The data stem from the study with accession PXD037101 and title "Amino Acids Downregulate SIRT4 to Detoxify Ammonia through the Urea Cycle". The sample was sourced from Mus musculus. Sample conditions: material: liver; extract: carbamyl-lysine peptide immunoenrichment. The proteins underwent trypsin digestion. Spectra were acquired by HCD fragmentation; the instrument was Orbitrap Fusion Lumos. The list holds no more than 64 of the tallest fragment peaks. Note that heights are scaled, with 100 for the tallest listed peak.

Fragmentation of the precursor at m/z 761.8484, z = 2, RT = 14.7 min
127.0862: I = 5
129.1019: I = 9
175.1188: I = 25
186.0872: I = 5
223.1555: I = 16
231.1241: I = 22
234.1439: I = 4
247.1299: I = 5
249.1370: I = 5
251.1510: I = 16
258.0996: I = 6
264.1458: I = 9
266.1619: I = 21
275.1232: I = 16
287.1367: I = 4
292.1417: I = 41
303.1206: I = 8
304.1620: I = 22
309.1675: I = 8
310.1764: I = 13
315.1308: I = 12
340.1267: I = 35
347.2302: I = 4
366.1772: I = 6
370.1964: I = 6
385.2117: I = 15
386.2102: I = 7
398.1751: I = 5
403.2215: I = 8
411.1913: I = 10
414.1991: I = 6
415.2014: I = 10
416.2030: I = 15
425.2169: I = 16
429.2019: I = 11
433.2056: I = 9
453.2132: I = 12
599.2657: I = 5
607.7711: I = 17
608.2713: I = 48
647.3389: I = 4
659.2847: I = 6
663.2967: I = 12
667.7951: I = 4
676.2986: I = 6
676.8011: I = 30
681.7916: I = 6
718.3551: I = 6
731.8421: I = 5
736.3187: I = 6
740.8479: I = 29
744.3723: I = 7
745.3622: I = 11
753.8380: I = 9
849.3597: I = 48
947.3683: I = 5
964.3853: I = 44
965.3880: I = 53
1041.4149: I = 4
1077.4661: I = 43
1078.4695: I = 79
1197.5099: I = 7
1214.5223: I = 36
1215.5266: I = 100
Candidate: K[Carbamyl]HHLDGETEEER
Chance of being right: 75%
Other possibilities: [Carbamyl]-KHHLDGETEEER, 15%
Protein's organism: Mus musculus
Peak assignments for the first candidate: y(1) +R 175.1188 | y(2) +E 304.1620 | y(3) +E 433.2056 | y(5) +TE 663.2967 | y(7) +GE 849.3597 | y(8) +D 964.3853 | y(9) +L 1077.4661 | y(10) +H 1214.5223 | y(10) 2+ 607.7711 | y(11) 2+ +H 676.2986 | b(2) +K[Carbamyl]H 309.1675 | y(2)-NH3 287.1367 | y(8)-NH3 947.3683 | y(10)-NH3 1197.5099 | b(2)-NH3 292.1417 | b(3)-NH3 429.2019 | int(HLD) 366.1772 | y(8) M+1 965.3880